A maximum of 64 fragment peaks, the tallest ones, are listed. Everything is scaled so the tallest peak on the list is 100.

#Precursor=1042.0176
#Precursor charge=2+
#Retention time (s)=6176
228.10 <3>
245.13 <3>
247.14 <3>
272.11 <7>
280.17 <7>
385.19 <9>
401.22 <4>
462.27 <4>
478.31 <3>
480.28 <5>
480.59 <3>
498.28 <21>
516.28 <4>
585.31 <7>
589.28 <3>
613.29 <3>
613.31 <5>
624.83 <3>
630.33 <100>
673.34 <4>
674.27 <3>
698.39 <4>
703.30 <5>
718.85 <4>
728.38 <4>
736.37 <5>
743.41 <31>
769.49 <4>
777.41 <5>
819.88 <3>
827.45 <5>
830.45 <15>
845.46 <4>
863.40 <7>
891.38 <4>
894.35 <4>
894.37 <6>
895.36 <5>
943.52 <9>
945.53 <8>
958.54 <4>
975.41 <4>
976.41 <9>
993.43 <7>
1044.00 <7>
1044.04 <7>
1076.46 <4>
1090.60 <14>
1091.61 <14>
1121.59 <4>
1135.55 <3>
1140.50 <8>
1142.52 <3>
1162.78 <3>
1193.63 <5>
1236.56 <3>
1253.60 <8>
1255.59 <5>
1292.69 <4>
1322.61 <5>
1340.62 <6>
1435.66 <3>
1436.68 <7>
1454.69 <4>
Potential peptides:
* GMYGIENEVFLSLPC[Propionamide]ILN - probable
Formula: C94H147N21O28S2
Precursor error: +1.9 ppm
Explained intensity: 62%
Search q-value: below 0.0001
From protein: L-lactate dehydrogenase B chain (LDHB, P07195)
Taxon: Homo sapiens
Observed mass: 2082.021 Da
Peptide ends: one end was not made by the enzyme
Order taken from the database: G1-E8, P14-N18
Ions assigned: internal VF (247.14), internal PC[Propionamide] (272.11), internal LPC[Propionamide] (385.19), internal C[Propionamide]IL (401.22), internal LPC[Propionamide]I (498.28), y5-NH3 (613.31), y5 (630.33), y6 (743.41), y7 (830.45), b8 (894.37), y8 (943.52), b9-H2O (975.41), b9-NH3 (976.41), b9 (993.43), y9 (1090.60), y9 13C (1091.61), b10 (1140.50), b11-NH3 (1236.56), b11 (1253.60), b12-H2O (1322.61), b12 (1340.62), b13-NH3 (1436.68)

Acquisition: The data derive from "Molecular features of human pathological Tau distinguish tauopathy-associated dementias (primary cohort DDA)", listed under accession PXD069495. Organism of origin: Homo sapiens. Sample details: material: cerebral cortex; clinical group: chronic traumatic encephalopathy; extract: sarkosyl-insoluble fraction. Peptides were produced with trypsin as the protease. MS instrument: timsTOF Pro.